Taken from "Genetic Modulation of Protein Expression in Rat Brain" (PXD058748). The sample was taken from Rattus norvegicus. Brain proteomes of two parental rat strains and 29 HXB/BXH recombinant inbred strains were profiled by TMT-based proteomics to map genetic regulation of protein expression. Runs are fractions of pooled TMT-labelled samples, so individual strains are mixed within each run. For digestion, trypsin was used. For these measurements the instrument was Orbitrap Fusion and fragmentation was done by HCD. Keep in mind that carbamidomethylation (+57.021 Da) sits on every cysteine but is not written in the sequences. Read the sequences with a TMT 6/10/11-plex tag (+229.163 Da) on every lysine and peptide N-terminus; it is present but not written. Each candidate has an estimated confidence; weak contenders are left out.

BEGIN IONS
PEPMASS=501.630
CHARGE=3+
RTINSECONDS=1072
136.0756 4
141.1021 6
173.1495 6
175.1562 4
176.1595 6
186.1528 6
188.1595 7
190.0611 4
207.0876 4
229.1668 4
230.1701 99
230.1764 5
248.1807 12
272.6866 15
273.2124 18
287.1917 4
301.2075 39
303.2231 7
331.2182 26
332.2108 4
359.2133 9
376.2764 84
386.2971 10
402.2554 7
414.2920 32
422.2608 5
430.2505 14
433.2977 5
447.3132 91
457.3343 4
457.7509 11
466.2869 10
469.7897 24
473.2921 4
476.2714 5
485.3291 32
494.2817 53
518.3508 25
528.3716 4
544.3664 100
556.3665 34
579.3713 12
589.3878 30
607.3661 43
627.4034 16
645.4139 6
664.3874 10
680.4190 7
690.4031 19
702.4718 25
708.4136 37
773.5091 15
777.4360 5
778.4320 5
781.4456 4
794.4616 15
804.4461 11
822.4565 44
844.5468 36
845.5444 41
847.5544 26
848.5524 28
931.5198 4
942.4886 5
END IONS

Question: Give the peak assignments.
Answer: 376.28 [y(1)] | 447.31 [y(2)] | 544.37 [y(3)] | 272.69 [y(3)++] | 331.22 [b(1)] | 494.28 [b(2)] | 607.37 [b(3)] | 708.41 [b(4)] | 822.46 [b(5)] | 476.27 [b(2)-H2O] | 690.40 [b(4)-H2O] | 804.45 [b(5)-H2O] | 942.49 [b(6)-NH3] | 303.22 [a(1)] | 466.29 [a(2)] | 579.37 [a(3)] | 680.42 [a(4)] | 794.46 [a(5)] | 136.08 [imm Y] | 230.17 [cleaved tag]

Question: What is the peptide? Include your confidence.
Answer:
#1 TYLTNHPAK	confident

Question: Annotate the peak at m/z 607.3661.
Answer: The peak at m/z 607.3661 is assigned to b(3), which represents the first 3 residues (TYL), charge 1+.